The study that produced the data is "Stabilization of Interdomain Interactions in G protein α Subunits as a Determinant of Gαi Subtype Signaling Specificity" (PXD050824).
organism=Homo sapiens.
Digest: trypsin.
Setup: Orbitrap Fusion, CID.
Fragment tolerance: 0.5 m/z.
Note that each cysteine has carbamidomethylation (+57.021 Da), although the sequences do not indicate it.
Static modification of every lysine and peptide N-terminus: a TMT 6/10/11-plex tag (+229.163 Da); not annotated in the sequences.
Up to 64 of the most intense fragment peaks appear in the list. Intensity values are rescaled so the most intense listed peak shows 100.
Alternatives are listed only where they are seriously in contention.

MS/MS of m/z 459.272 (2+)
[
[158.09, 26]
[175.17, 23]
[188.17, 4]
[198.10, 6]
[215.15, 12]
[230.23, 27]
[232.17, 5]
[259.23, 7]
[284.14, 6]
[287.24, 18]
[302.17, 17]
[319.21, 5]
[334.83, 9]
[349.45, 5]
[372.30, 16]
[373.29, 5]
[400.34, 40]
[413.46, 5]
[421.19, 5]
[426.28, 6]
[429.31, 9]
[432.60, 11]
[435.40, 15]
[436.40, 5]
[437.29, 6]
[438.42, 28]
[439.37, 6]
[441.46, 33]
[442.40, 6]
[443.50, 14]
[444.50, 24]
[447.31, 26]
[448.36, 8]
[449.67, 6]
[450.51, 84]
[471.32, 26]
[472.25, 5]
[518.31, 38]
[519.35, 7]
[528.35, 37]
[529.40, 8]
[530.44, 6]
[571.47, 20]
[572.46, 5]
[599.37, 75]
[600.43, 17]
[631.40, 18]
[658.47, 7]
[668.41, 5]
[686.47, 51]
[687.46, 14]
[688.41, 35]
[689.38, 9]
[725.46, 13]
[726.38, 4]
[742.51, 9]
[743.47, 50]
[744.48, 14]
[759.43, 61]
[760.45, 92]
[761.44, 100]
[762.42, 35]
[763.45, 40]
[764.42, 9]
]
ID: GLAGASGR
Conf.: 0.99
PTMs: only the fixed ones; Monoisotopic mass: 916.5293 Da; Intensity explained: 53%; Cleavages seen: 7 of 7; From protein: Pleckstrin homology-like domain family B member 1 (PHLDB1, Q86UU1); Location: 656-663; Taxon: Homo sapiens; Measured neutral mass: 916.529 Da
Fragment annotation: y1 175.17; y2 232.17; y3 319.21; y5 447.31; y6 518.31; y7 631.40; b1 287.24; b2 400.34; b3 471.32; b4 528.35; b5 599.37; b6 686.47; b7 743.47; y1-NH3 158.09; y3-NH3 302.17; b6-H2O 668.41; b7-H2O 725.46; a1 259.23; a2 372.30; a3 443.50; a5 571.47; a6 658.47; y2-NH3 or y5-H2O 2+ 215.15; precursor-H2O 2+ 450.51; y5 iso1 448.36; b3 iso1 472.25; y6 iso1 519.35; b4 iso1 529.40; b5 iso1 600.43; b6 iso1 687.46; b7-H2O iso1 726.38; b7 iso1 744.48